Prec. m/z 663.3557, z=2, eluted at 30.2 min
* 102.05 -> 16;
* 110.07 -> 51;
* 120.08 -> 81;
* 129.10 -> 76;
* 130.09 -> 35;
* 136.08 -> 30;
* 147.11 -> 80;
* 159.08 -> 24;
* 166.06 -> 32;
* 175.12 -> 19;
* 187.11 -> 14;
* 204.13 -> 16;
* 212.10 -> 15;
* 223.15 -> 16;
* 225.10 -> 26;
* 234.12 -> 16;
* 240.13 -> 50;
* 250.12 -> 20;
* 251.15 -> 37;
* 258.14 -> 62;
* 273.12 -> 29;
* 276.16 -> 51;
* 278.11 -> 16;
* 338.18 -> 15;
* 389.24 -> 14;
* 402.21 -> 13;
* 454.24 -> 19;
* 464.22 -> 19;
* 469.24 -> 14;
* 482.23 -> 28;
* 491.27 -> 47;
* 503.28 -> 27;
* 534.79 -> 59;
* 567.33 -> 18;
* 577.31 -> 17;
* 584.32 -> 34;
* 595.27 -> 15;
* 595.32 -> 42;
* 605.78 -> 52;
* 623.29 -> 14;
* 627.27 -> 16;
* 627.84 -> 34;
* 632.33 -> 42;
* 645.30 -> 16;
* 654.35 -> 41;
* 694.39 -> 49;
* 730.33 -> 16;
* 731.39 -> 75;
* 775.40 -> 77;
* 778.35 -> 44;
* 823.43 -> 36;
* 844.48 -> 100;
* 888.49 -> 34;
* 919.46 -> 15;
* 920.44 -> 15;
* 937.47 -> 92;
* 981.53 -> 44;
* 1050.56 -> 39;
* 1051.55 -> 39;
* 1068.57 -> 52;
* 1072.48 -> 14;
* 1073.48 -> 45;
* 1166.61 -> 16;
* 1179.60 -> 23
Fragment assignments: 147.11 y1 +K; 276.16 y2 +E; 389.24 y3 +I; 503.28 y4 +N; 632.33 y5 +E; 731.39 y6 +V; 844.48 y7 +L; 981.53 y8 +H; 491.27 y8++; 1068.57 y9 +S; 534.79 y9++; 584.32 y10++ +V; 627.84 y11++ +S; 159.08 b2 +AS; 258.14 b3 +V; 482.23 b5 +SH; 595.32 b6 +L; 694.39 b7 +V; 823.43 b8 +E; 937.47 b9 +N; 469.24 b9++; 1050.56 b10 +I; 1179.60 b11 +E; 129.10 y1-H2O; 130.09 y1-NH3; 240.13 b3-H2O; 464.22 b5-H2O; 577.31 b6-H2O; 919.46 b9-H2O; 920.44 b9-NH3; 454.24 a5; 567.33 a6; 654.35 parent-H2O++; 187.11 int(SV); 223.15 int(HL-CO); 225.10 int(SH); 251.15 int(HL); 338.18 int(SHL); 102.05 E immonium; 110.07 H immonium
Proposed peptide: ASVSHLVENIEK
Reliability: 99%
Next best: none
PTMs: none
Monoisotopic mass: 1324.6987 Da
Precursor error: -1.4 ppm
Explained intensity: 69%
Bonds covered: 11 of 11
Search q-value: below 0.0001
Neutral mass: 1324.697 Da
Apparently also in the isolation window: SANYLLNNTGTR, charge 2, m/z 662.33; its peaks: 175.12 y1; 273.12 b3; 775.40 y7; 888.49 y8; 1051.55 y9

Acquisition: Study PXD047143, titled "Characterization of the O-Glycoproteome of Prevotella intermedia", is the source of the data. Material from Prevotella intermedia ATCC 25611 = DSM 20706 was analysed. Sample details: strain: ATCC 25611. The protease here was trypsin. What were the spectra measured on? Orbitrap Fusion Lumos.